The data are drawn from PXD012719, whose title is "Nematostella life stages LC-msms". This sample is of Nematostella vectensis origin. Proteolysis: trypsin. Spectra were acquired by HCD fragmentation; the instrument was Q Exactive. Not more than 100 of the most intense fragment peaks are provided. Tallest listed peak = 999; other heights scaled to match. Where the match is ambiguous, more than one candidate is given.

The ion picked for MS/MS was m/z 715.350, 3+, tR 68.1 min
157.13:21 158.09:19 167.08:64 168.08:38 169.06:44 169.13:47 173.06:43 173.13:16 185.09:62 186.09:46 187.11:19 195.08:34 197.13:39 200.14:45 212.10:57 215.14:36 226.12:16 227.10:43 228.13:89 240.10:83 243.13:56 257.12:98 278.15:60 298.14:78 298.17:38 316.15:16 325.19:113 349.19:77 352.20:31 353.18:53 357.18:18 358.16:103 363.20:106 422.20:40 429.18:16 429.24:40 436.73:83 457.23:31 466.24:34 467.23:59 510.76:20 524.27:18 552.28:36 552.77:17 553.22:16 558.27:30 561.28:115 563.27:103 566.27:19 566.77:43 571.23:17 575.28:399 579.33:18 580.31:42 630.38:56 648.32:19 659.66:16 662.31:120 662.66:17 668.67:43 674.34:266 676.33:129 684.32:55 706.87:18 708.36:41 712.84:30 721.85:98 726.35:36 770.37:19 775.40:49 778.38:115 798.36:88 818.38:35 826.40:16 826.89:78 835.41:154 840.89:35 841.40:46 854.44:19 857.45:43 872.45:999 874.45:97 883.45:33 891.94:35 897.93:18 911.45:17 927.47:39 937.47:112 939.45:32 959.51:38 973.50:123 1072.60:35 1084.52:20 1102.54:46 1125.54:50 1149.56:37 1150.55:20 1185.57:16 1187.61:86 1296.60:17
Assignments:
278.15  y2
349.19  y3
575.28  y5
676.33  y6
775.40  y7
872.45  y8
436.73  y8++
973.50  y9
1102.54  y10
186.09  b2
257.12  b3
854.44  b8
168.08  b2-H2O
169.06  b2-NH3
240.10  b3-NH3
352.20  b4-H2O
353.18  b4-NH3
466.24  b5-H2O
467.23  b5-NH3
579.33  b6-H2O
580.31  b6-NH3
708.36  b7-H2O
158.09  a2
169.13  int. PV-CO
197.13  int. PV
200.14  int. LN-CO
215.14  int. LE-CO
227.10  int. PE
228.13  int. LN
243.13  int. LE
298.14  int. PEA
298.17  int. TPV
357.18  int. NLE
429.18  int. PEAM
524.27  int. PVTPE
Interpretation: QGALNLEQM(+57.02)ETPVTPEAMK
Conf.: 40%
Next best: QGALNLE(+57.02)QMETPVTPEAMK (confidence 15%)
Positional isomers that this scan does not fully resolve.
Measured neutral mass: 2143.028 Da